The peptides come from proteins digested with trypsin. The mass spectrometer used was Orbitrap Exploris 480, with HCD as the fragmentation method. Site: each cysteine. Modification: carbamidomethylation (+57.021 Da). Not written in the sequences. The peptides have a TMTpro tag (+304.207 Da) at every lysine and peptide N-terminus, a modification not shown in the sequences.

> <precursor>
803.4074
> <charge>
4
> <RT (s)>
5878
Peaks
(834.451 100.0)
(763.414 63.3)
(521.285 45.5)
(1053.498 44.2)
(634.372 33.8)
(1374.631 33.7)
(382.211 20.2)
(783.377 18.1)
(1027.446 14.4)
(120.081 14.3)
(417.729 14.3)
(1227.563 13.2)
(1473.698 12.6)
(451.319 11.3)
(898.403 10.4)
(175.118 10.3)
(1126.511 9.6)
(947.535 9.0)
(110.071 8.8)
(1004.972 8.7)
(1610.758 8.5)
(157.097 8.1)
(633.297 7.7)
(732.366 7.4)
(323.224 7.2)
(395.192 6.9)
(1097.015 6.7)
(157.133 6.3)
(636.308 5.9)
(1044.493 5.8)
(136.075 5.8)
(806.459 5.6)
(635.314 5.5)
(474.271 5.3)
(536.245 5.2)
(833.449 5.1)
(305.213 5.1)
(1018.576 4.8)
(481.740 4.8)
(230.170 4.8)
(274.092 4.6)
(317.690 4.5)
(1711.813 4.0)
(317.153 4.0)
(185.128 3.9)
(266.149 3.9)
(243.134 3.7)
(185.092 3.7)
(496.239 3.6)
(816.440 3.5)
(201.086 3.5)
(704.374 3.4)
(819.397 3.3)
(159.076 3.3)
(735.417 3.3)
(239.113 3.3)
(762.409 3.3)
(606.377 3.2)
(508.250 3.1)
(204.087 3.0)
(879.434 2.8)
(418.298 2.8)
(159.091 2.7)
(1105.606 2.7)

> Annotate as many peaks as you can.
ion	m/z
y1	175.12
y5	636.31
y6	783.38
y7	898.40
y8	1027.45
y9	1126.51
y10	1227.56
y11	1374.63
y12	1473.70
y13	1610.76
y14	1711.81
y17^2+	1004.97
y18^2+	1053.50
y19^2+	1097.02
b2	521.29
b3	634.37
b4	763.41
b5	834.45
b6	947.54
b7	1018.58
b8	1105.61
y18-H2O^2+	1044.49
b5-H2O	816.44
a3	606.38
a4	735.42
a5	806.46
internal SP-CO	157.10
internal AI-CO	157.13
internal AS	159.08
internal SP	185.09
internal AI	185.13
internal EA	201.09
internal TH	239.11
internal EL	243.13
internal PPA	266.15
internal PPAE	395.19
internal PPAET	496.24
internal PAETH	536.25
internal PPAETH	633.30
internal PAETHV	635.31
H immonium	110.07
F immonium	120.08
cleaved tag	305.21

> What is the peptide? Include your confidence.
SELEAIASPPAETHVFTVEDFDAFQR (90%)

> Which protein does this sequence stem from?
Collagen alpha-1(XII) chain (COL12A1, Q99715), residues 582 to 607.

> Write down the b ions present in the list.
b2, b3, b4, b5, b6, b7 and b8.